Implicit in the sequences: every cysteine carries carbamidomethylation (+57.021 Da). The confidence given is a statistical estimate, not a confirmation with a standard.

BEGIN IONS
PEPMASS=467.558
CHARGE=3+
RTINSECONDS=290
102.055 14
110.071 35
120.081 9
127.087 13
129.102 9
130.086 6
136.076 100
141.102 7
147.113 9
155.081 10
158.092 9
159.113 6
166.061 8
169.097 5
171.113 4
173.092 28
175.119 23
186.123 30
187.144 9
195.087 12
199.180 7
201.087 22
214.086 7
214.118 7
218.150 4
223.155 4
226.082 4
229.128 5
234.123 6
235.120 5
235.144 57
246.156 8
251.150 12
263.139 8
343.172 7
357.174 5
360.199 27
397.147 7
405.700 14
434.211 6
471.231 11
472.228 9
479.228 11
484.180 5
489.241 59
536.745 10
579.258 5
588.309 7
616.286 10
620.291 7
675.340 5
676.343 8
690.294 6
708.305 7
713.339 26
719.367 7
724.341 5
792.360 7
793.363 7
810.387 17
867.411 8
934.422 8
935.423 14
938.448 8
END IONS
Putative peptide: YVAEAGPPHCTAK
Match probability: 0.99
Mods: only the fixed ones
Calculated monoisotopic mass: 1399.6554 Da
Explained intensity: 42%
Backbone bonds with an ion: 9 of 12
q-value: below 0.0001
Measured neutral mass: 1399.652 Da
Peptide ends: one end was not made by the enzyme
Residues the ladder does not order: Y1-V2, A3-E4, C10-T11
Ion assignments: 102.055 -> imm(E) | 110.071 -> imm(H) | 129.102 -> y1-H2O | 130.086 -> y1-NH3 | 136.076 -> imm(Y) | 147.113 -> y1 | 218.150 -> y2 | 235.144 -> a2 | 263.139 -> b2 | 357.174 -> y6(2+) | 405.700 -> y7(2+) | 434.211 -> y8(2+) | 479.228 -> y4 | 616.286 -> y5 | 713.339 -> y6 | 793.363 -> y7-NH3 | 810.387 -> y7 | 867.411 -> y8 | 938.448 -> y9

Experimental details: The biological source of the sample is Homo sapiens. Sample details: material: conditioned medium; strain: follower subpopulation. The peptides come from proteins digested with trypsin. Fragment spectra were generated by HCD and measured on Thermo Orbitrap Fusion Lumos Tribrid.